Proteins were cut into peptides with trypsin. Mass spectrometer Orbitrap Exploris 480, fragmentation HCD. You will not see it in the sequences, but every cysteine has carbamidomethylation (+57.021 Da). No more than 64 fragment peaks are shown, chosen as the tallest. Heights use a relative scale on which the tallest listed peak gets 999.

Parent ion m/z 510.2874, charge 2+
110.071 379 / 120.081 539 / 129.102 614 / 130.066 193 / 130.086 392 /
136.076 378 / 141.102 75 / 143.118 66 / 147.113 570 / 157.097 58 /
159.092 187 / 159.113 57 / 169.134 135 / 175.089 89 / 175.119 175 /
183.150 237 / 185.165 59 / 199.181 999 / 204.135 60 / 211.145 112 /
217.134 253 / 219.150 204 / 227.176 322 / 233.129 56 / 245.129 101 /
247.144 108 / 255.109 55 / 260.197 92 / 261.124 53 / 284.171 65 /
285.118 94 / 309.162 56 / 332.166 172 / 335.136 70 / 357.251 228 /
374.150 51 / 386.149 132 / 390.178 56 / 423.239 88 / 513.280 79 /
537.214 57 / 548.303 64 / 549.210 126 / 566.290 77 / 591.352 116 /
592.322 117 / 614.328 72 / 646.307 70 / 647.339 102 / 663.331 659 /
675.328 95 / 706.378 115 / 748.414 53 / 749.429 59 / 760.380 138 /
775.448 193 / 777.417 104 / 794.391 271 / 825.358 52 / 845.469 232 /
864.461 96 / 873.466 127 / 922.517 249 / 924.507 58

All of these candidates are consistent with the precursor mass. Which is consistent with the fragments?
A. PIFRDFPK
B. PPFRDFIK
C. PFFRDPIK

Option C.

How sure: near certain, 99%
Labelled peaks: 120.081 immonium F; 129.102 y1-H2O; 130.086 y1-NH3; 147.113 y1; 217.134 a2; 245.129 b2; 260.197 y2; 332.166 b5²⁺; 357.251 y3; 548.303 b4; 663.331 b5; 760.380 b6; 775.448 y6; 845.469 a7; 873.466 b7; 922.517 y7